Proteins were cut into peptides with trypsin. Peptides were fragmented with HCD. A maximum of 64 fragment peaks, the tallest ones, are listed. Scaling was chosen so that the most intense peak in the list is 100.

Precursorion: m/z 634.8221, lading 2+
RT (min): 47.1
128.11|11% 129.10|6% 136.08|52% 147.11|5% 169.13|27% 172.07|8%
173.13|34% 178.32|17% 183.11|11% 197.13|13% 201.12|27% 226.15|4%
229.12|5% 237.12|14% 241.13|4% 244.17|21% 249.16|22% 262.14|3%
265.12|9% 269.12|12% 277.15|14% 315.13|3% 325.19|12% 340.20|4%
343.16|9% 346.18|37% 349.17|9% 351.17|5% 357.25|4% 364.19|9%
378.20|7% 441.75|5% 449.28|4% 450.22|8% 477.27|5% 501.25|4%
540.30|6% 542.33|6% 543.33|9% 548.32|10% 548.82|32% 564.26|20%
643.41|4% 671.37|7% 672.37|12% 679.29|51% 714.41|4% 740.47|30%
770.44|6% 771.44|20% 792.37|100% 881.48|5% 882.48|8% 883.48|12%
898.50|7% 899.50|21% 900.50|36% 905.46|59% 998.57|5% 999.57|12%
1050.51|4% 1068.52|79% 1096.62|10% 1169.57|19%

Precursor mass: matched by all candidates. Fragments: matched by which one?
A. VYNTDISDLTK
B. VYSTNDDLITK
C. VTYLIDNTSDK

The answer is VTYLIDNTSDK, option C. Compare the matched b and y ions: 2 for A, 2 for B and 13 for C.

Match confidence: 99%
Peak labels: {"792.37": "y7", "1068.52": "y9", "905.46": "y8", "136.08": "imm(Y)", "679.29": "y6", "346.18": "b3-H2O", "173.13": "a2", "201.12": "b2", "249.16": "internal-YL-CO", "564.26": "y5", "1169.57": "y10", "237.12": "internal-TY-CO", "277.15": "internal-YL", "183.11": "b2-H2O", "349.17": "y3", "364.19": "b3", "265.12": "internal-TY", "343.16": "internal-IDN", "450.22": "y4", "378.20": "internal-TYL", "129.10": "y1-H2O", "147.11": "y1", "477.27": "b4", "229.12": "internal-ID", "449.28": "a4", "1050.51": "y9-H2O", "262.14": "y2"}
Likely interfering peptide: GNPVQVEGQLPK [z=2] - b2 172.07, y2 244.17, b3 269.12, y3 357.25, y5 542.33, y6 671.37, y7 770.44, y8 898.50